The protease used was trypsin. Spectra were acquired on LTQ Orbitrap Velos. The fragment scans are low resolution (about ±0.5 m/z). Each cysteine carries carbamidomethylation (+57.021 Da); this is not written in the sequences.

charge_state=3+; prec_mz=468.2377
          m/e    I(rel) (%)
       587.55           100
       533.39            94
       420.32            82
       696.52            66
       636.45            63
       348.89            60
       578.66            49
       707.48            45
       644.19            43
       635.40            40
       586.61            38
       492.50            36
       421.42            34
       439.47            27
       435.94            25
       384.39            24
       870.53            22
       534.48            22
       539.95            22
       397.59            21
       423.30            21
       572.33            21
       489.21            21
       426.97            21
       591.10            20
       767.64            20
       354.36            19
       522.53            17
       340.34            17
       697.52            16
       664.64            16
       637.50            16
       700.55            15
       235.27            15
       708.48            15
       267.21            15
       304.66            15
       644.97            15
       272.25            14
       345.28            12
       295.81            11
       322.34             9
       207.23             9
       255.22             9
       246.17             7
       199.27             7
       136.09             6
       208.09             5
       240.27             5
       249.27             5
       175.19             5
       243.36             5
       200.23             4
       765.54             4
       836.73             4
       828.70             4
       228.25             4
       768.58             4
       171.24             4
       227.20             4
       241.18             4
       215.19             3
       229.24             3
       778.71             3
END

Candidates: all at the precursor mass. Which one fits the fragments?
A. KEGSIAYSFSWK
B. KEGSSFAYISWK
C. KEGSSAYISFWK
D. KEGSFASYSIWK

Answer B: KEGSSFAYISWK. b and y ions matched: 5 for A, 14 for B, 5 for C and 9 for D.

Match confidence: 99%
Interpreted peaks:
- y3, 420.32
- y4, 533.39
- y5, 696.52
- y5^2, 348.89
- y6, 767.64
- b5, 489.21
- b6, 636.45
- b7, 707.48
- b7^2, 354.36
- b8, 870.53
- b8^2, 435.94
- b9^2, 492.50
- b2-18, 240.27
- b7-18^2, 345.28
- b8-18^2, 426.97
- y6^2 or b4-18, 384.39
- Imm-Y, 136.09
- y4 13C, 534.48
- b6 13C, 637.50
- y5 13C, 697.52
- b7 13C, 708.48
- y6 13C, 768.58